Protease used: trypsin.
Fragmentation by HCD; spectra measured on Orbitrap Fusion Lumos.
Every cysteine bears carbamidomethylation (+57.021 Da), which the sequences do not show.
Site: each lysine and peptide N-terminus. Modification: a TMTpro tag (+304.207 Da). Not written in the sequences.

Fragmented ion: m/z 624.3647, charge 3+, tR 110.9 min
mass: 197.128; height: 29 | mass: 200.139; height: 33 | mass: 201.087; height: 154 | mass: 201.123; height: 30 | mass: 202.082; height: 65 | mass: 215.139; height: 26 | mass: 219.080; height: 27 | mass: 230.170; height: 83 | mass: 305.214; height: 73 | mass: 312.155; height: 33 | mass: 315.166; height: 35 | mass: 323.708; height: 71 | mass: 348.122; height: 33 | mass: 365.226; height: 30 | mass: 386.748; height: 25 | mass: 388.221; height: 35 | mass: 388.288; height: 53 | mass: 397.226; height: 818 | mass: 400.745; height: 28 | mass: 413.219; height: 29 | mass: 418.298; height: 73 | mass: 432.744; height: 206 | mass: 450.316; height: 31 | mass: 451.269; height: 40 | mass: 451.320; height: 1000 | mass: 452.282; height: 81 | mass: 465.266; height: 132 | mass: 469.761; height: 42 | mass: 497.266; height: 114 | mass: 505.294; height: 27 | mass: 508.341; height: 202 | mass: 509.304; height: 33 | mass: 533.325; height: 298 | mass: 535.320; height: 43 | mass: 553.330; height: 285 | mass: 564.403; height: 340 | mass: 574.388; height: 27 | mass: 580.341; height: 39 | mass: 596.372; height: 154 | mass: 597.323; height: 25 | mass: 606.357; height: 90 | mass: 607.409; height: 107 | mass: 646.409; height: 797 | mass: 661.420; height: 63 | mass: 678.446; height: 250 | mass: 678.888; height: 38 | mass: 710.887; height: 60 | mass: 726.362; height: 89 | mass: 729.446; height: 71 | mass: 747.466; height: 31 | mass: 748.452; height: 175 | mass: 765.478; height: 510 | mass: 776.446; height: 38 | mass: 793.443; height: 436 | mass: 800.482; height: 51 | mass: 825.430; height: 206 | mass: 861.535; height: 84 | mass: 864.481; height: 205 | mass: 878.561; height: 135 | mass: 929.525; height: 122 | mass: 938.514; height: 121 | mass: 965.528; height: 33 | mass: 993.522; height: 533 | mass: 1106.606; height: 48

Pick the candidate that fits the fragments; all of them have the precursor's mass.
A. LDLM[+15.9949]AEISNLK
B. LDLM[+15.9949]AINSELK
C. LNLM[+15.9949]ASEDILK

Chosen: A (LDLM[+15.9949]AEISNLK).

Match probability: 99%
Assigned peaks:
m/z 201.09: internal AE
m/z 201.12: internal IS
m/z 202.08: internal SN
m/z 219.08: internal M[+15.9949]A
m/z 305.21: intact tag
m/z 315.17: internal ISN
m/z 348.12: internal M[+15.9949]AE
m/z 418.30: b1
m/z 451.32: y1
m/z 533.33: b2
m/z 564.40: y2
m/z 646.41: b3
m/z 661.42: y3-NH3
m/z 678.45: y3
m/z 729.45: b4-CH4SO
m/z 747.47: y4-H2O
m/z 748.45: y4-NH3
m/z 765.48: y4
m/z 793.44: b4
m/z 800.48: b5-CH4SO
m/z 861.54: y5-NH3
m/z 864.48: b5
m/z 878.56: y5
m/z 929.53: b6-CH4SO
m/z 965.53: a6
m/z 993.52: b6
m/z 1106.61: b7